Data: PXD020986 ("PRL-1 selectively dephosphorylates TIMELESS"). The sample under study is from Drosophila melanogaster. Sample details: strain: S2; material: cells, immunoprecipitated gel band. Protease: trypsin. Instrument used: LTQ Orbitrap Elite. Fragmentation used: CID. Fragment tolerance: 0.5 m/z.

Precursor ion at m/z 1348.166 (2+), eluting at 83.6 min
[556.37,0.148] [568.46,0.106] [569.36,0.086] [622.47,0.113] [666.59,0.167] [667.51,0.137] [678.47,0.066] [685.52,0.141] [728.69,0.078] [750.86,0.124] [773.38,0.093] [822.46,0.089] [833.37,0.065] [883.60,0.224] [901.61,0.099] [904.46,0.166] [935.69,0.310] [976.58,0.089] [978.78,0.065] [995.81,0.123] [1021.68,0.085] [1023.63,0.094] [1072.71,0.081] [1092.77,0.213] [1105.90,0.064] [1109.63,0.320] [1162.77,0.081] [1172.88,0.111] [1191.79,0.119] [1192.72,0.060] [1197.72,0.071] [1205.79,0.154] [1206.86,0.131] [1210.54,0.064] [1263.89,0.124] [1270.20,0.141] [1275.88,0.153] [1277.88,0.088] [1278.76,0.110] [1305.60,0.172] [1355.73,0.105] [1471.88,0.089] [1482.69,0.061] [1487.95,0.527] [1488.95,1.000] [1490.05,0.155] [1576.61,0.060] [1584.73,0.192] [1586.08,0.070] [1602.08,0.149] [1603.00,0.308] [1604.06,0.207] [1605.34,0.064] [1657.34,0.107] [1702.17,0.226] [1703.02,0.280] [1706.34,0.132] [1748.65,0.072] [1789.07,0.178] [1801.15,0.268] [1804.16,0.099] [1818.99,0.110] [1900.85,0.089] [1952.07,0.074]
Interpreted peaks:
  666.59 y5
  995.81 b9
  1021.68 y8
  1092.77 y9
  1109.63 y20-H2O++
  1191.79 b11-NH3
  1192.72 b11-NH3 isotope
  1205.79 y10
  1206.86 y10 isotope
  1305.60 b12
  1487.95 y13
  1586.08 b15-H2O
  1602.08 y14
Best candidate: GC[+57.0215]LEGDTYVVNPNALAILEEINYK
Assignment confidence: 90%
Formula: C119H187N29O40S
Calculated mass: 2694.3211 Da
Explained intensity: 24%